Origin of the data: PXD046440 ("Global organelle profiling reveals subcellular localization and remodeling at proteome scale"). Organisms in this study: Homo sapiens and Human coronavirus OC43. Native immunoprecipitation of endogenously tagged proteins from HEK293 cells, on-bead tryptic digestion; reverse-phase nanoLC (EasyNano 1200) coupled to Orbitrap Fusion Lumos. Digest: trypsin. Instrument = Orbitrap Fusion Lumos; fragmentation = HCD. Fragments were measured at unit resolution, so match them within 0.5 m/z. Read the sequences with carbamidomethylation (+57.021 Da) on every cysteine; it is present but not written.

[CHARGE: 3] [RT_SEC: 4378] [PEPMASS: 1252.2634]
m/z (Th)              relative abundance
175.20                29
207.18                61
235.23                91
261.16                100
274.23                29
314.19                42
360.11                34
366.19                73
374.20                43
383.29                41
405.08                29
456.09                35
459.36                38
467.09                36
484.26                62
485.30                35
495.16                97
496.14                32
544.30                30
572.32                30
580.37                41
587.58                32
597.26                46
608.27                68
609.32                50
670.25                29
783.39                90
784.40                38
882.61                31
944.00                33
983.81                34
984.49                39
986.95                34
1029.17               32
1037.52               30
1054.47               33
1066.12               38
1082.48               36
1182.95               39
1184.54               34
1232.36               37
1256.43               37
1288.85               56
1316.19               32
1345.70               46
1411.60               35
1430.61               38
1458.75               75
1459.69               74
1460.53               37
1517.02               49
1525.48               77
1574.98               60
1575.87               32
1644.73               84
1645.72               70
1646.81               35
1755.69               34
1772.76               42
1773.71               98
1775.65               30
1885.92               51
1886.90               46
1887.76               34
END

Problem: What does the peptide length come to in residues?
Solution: 32 residues long.

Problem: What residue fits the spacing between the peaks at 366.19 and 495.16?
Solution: The spacing of 128.97 matches glutamate (E), whose residue mass is 129.04.

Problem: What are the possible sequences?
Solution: AYMELVNNMLLTAELYLQWCDEATVGEITHAR
Match probability: 99%

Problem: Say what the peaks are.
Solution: [(175.20, "y1"), (207.18, "a2"), (235.23, "b2"), (366.19, "b3"), (383.29, "y3"), (484.26, "y4"), (495.16, "b4"), (496.14, "b4 13C"), (597.26, "y5"), (608.27, "b5"), (783.39, "y7"), (784.40, "y7 13C"), (882.61, "y8"), (1037.52, "y10-NH3"), (1054.47, "y10"), (1232.36, "y21++"), (1288.85, "y22++"), (1458.75, "y13"), (1459.69, "y13 13C"), (1644.73, "y14"), (1645.72, "y14 13C"), (1772.76, "y15"), (1885.92, "y16"), (1886.90, "y16 13C")]

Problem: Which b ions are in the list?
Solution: b2, b3, b4 and b5.

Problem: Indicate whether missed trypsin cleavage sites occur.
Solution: The peptide contains none.

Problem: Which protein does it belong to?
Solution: Metaxin-2 (MTX2, O75431, Homo sapiens), residues 113 to 144.